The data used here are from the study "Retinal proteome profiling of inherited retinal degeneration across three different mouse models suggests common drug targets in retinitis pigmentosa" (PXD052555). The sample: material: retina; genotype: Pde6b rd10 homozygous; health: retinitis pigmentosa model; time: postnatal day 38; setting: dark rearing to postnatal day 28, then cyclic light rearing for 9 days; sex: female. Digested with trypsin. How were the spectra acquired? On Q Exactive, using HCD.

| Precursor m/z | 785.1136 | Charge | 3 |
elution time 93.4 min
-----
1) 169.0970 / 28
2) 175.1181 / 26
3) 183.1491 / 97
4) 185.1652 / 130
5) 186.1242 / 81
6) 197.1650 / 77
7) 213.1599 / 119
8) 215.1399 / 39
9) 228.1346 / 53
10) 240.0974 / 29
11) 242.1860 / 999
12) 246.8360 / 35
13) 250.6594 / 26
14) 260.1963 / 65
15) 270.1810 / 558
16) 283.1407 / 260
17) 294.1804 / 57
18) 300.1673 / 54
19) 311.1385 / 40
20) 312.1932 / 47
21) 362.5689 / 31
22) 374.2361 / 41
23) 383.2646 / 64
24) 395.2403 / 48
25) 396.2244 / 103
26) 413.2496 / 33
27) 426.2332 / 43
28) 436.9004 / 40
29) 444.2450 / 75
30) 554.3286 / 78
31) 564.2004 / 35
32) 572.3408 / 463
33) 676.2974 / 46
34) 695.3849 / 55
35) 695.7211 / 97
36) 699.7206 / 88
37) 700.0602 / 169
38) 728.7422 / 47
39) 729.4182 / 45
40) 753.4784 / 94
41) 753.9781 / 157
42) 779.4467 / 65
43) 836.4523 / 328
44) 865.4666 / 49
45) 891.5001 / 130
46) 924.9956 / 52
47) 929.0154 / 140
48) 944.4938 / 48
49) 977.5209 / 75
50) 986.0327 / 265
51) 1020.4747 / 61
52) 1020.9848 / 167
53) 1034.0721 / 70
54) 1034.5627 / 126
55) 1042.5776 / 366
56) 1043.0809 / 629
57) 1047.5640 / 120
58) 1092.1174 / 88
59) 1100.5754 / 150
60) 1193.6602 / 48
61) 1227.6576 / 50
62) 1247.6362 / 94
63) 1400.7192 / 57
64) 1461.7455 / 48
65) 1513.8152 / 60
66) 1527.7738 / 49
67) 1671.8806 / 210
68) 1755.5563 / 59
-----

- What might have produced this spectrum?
  [+57.0215]-LVINGKPITIFQERDPTNIK
Confidence: fairly confident, 85%

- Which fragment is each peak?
  242.1860 (a2), 1043.0809 (y18++ isotope), 270.1810 (b2), 572.3408 (y5), 1042.5776 (y18++), 836.4523 (y14++), 986.0327 (y17++), 1671.8806 (y14), 1100.5754 (y9), 929.0154 (y16++), 185.1652 (VI-CO internal), 891.5001 (b15++), 1047.5640 (b18++), 213.1599 (VI internal), 695.7211 (y18+++ isotope), 1247.6362 (y10), 1092.1174 (y19++), 186.1242 (GK internal), 554.3286 (b5), 977.5209 (y17-NH3++), 1034.0721 (y18-NH3++), 260.1963 (y2), 779.4467 (p-NH3+++), 383.2646 (b3), 294.1804 (PIT-H2O internal), 695.3849 (y18+++), 300.1673 (NGK internal), 228.1346 (IN internal), 1461.7455 (y12), 312.1932 (PIT internal), 426.2332 (PTNI internal), 374.2361 (y3), 215.1399 (IT internal), 413.2496 (INGK internal)